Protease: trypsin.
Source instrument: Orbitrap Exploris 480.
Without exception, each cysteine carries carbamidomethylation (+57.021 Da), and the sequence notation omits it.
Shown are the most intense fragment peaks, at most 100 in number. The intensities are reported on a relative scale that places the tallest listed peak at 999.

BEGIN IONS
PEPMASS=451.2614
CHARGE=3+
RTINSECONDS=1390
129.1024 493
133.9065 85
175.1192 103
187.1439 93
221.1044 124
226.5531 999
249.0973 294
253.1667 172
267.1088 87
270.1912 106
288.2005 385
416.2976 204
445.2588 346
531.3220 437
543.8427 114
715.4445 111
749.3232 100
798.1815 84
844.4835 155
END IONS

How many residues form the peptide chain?
A total of 11 residues.

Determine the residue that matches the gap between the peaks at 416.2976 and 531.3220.
Observed 115.0244, residue mass 115.0269, matched to aspartate (D).

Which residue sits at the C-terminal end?
Arginine (R)

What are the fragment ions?
mz,ion
531.32,y4
288.20,y2
445.26,precursor-H2O^3
249.10,b2-H2O
416.30,y3
844.48,y7
715.44,y6
270.19,y2-H2O
175.12,y1
267.11,b2

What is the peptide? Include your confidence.
EHLKEAIDKIR, confident, 99%

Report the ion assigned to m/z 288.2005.
m/z 288.2005 represents y2, namely the last 2 residues (IR), charge 1+.

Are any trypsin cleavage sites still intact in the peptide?
The peptide has 2, after K4 and K9.

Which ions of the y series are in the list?
y1, y2, y3, y4, y6 and y7.